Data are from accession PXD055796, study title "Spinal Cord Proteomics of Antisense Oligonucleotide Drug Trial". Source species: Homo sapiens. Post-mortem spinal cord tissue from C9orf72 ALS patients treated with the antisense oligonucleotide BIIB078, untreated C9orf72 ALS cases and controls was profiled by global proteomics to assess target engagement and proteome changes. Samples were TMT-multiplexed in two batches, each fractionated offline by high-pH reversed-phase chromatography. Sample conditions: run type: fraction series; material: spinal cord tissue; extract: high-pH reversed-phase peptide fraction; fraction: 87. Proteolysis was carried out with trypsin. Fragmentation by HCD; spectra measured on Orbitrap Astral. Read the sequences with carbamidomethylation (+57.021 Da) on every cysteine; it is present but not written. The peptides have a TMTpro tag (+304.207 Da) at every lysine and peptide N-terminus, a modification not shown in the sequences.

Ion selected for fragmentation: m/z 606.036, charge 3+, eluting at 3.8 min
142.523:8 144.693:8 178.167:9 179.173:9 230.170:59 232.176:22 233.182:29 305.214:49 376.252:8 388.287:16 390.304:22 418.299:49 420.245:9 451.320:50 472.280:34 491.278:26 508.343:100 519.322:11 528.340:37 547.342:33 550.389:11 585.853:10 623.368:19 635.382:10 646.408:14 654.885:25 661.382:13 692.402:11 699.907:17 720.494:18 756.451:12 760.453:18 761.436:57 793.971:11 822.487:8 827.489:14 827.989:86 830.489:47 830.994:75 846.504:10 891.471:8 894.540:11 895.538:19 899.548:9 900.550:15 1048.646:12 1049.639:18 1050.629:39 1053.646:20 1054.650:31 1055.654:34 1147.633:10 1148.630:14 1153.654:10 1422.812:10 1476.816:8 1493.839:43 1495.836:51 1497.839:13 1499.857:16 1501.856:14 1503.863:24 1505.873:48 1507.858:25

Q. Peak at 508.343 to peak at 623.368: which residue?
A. Delta = 115.025; match: asparagine (N) with deamidation (residue mass 115.027).

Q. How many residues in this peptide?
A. 8 residues in total.

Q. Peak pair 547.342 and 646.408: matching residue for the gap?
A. The match is valine (V): gap 99.066, residue mass 99.068.

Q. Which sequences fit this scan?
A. IEVDKN(+0.98)GK [very strong]

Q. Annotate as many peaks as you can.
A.
whole tag: 305.214
a1: 390.304
b1: 418.299
y1: 451.320
y2: 508.343
y4^2: 528.340
b2: 547.342
y5^2: 585.853
y3: 623.368
y6^2: 635.382
b3: 646.408
b6^2: 654.885
y7^2: 699.907
b4: 761.436

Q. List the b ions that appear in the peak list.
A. b1, b2, b3, b4 and b6.

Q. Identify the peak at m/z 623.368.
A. The identity of the m/z 623.368 peak is y3: the last 3 residues (NGK), charge 1+.

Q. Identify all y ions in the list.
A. y1, y2, y3, y4, y5, y6 and y7.

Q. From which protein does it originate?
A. Versican core protein (VCAN, P13611), residues 69 to 76.